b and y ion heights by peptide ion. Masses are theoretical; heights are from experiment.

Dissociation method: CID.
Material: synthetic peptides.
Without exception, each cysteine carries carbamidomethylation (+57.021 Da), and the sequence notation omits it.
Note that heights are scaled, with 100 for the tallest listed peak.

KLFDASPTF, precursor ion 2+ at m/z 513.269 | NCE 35
(166.086,16) <y1>; (242.186,2) <b2>; (252.644,2) <b4(2+)>; (267.134,5) <y2>; (364.187,22) <y3>; (380.205,2) <b7(2+)>;
(389.255,5) <b3>; (430.729,20) <b8(2+)>; (451.219,23) <y4>; (504.282,100) <b4>; (522.256,1) <y5>; (575.319,24) <b5>;
(637.283,5) <y6>; (662.351,23) <b6>; (759.404,3) <b7>; (784.351,3) <y7>; (860.451,31) <b8>

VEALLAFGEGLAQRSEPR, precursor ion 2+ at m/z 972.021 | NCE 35
(272.172,6) <y2>; (300.155,3) <b3>; (401.214,1) <y3>; (413.239,2) <b4>; (488.246,8) <y4>; (507.278,10) <y9(2+)>;
(526.324,3) <b5>; (571.799,2) <y10(2+)>; (597.361,5) <b6>; (600.310,4) <y11(2+)>; (644.347,3) <y5>; (673.844,3) <y12(2+)>;
(709.363,5) <y13(2+)>; (728.401,3) <b14(2+)>; (744.429,4) <b7>; (765.905,5) <y14(2+)>; (771.917,2) <b15(2+)>; (772.406,3) <y6>;
(801.451,3) <b8>; (822.447,8) <y15(2+)>; (843.443,5) <y7>; (857.965,100) <y16(2+)>; (884.965,3) <b17(2+)>; (922.487,9) <y17(2+)>;
(930.493,9) <b9>; (956.527,10) <y8>; (987.515,2) <b10>; (1013.549,30) <y9>; (1100.599,3) <b11>; (1142.591,2) <y10>;
(1171.636,2) <b12>; (1199.613,6) <y11>; (1346.681,3) <y12>; (1417.718,2) <y13>; (1455.795,8) <b14>; (1530.802,2) <y14>;
(1542.828,4) <b15>; (1643.886,10) <y15>; (1671.870,89) <b16>; (1768.923,3) <b17>

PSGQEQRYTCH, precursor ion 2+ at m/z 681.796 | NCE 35
(242.114,1) <b3>; (316.107,21) <y2>; (368.663,2) <y5(2+)>; (370.172,11) <b4>; (417.155,14) <y3>; (432.693,3) <y6(2+)>;
(473.723,4) <b8(2+)>; (497.214,4) <y7(2+)>; (499.215,14) <b5>; (524.246,10) <b9(2+)>; (561.243,8) <y8(2+)>; (580.218,28) <y4>;
(589.754,100) <y9(2+)>; (604.262,36) <b10(2+)>; (627.273,20) <b6>; (633.270,87) <y10(2+)>; (736.320,22) <y5>; (783.374,27) <b7>;
(864.378,48) <y6>; (946.438,29) <b8>; (993.421,27) <y7>; (1047.485,56) <b9>; (1121.479,5) <y8>; (1178.501,7) <y9>;
(1207.516,53) <b10>; (1265.533,5) <y10>

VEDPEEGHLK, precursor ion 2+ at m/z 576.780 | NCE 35
(229.118,22) <b2>; (260.197,3) <y2>; (344.145,37) <b3>; (397.256,2) <y3>; (405.211,36) <y7(2+)>; (454.277,13) <y4>;
(462.725,82) <y8(2+)>; (527.246,13) <y9(2+)>; (570.241,2) <b5>; (583.320,4) <y5>; (699.283,4) <b6>; (712.362,4) <y6>;
(756.305,1) <b7>; (809.415,100) <y7>; (893.364,5) <b8>; (924.442,80) <y8>; (1006.448,7) <b9>; (1053.485,4) <y9>

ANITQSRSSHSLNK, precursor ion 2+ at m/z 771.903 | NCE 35
(261.156,8) <y2>; (299.171,2) <b3>; (374.240,5) <y3>; (400.219,5) <b4>; (461.272,20) <y4>; (528.278,3) <b5>;
(541.771,10) <b10(2+)>; (572.297,3) <y10(2+)>; (585.286,21) <b11(2+)>; (598.331,9) <y5>; (615.310,8) <b6>; (622.821,7) <y11(2+)>;
(641.829,14) <b12(2+)>; (679.363,11) <y12(2+)>; (685.363,16) <y6>; (698.850,100) <b13(2+)>; (736.384,10) <y13(2+)>; (858.443,8) <b8>;
(928.496,5) <y8>; (945.475,16) <b9>; (1015.528,14) <y9>; (1082.534,38) <b10>; (1143.587,8) <y10>; (1169.566,17) <b11>;
(1244.634,11) <y11>; (1282.650,35) <b12>; (1357.718,2) <y12>; (1396.693,2) <b13>

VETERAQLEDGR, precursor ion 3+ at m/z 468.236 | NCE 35
(229.118,21) <b2>; (232.140,5) <y2>; (295.151,1) <y5(2+)>; (330.166,2) <b3>; (347.167,4) <y3>; (394.698,1) <y7(2+)>;
(407.706,3) <b7(2+)>; (459.209,18) <b4>; (472.749,1) <y8(2+)>; (476.210,6) <y4>; (528.770,2) <b9(2+)>; (537.270,6) <y9(2+)>;
(586.283,3) <b10(2+)>; (587.794,100) <y10(2+)>; (615.310,2) <b5>; (652.315,18) <y11(2+)>; (686.347,1) <b6>

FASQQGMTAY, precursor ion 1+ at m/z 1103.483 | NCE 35
(434.203,2) <b4>; (562.262,14) <b5>; (619.283,9) <b6>; (670.286,15) <y6>; (750.324,22) <b7>; (798.345,12) <y7>;
(851.372,31) <b8>; (885.377,15) <y8>; (922.409,100) <b9>

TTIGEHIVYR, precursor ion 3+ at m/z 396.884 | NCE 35
(175.119,5) <y1>; (203.103,9) <b2>; (376.701,100) <b7(2+)>; (437.251,20) <y3>; (493.775,64) <y8(2+)>; (544.298,7) <y9(2+)>;
(550.335,1) <y4>

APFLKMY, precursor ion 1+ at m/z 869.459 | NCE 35
(316.166,12) <b3>; (429.250,30) <b4>; (441.217,12) <y3>; (554.301,11) <y4>; (557.345,56) <b5>; (688.385,100) <b6>;
(701.369,7) <y5>; (798.422,3) <y6>

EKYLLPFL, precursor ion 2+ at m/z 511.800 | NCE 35
(279.170,4) <y2>; (376.223,100) <y3>; (446.252,6) <b7(2+)>; (447.278,3) <y7(2+)>; (489.307,46) <y4>; (534.292,9) <b4>;
(602.391,1) <y5>; (647.376,31) <b5>; (765.455,4) <y6>; (891.497,5) <b7>

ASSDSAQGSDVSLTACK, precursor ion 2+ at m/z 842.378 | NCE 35
(307.143,9) <y2>; (361.135,3) <b4>; (378.181,13) <y3>; (448.167,5) <b5>; (479.228,32) <y4>; (519.205,8) <b6>;
(583.280,2) <y11(2+)>; (592.312,12) <y5>; (618.798,2) <y12(2+)>; (647.263,18) <b7>; (662.314,3) <y13(2+)>; (679.344,55) <y6>;
(704.285,5) <b8>; (719.828,7) <y14(2+)>; (763.344,17) <y15(2+)>; (778.413,21) <y7>; (791.317,5) <b9>; (806.860,8) <y16(2+)>;
(893.440,20) <y8>; (906.344,10) <b10>; (980.472,24) <y9>; (1005.412,16) <b11>; (1037.493,100) <y10>; (1092.444,5) <b12>;
(1165.552,40) <y11>; (1205.528,14) <b13>; (1236.589,19) <y12>; (1306.576,9) <b14>; (1323.621,14) <y13>; (1377.613,4) <b15>;
(1438.648,1) <y14>; (1537.643,4) <b16>

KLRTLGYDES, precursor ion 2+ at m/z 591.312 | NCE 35
(235.092,3) <y2>; (242.186,1) <b2>; (350.119,2) <y3>; (398.287,5) <b3>; (416.756,10) <b7(2+)>; (474.269,100) <b8(2+)>;
(499.335,3) <b4>; (513.183,2) <y4>; (527.264,1) <y9(2+)>; (538.790,57) <b9(2+)>; (570.204,3) <y5>; (612.419,11) <b5>;
(669.441,7) <b6>; (683.288,2) <y6>; (784.336,4) <y7>; (832.504,20) <b7>; (940.437,13) <y8>; (947.531,29) <b8>;
(1053.521,16) <y9>; (1076.573,2) <b9>

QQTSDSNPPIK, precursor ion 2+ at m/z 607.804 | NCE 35
(257.124,4) <b2>; (357.250,7) <y3>; (358.172,2) <b3>; (454.302,100) <y4>; (479.746,17) <y9(2+)>; (543.775,21) <y10(2+)>;
(560.231,2) <b5>; (568.345,14) <y5>; (655.377,35) <y6>; (761.306,3) <b7>; (770.404,25) <y7>; (857.436,21) <y8>;
(858.359,9) <b8>; (958.484,23) <y9>; (1068.496,2) <b10>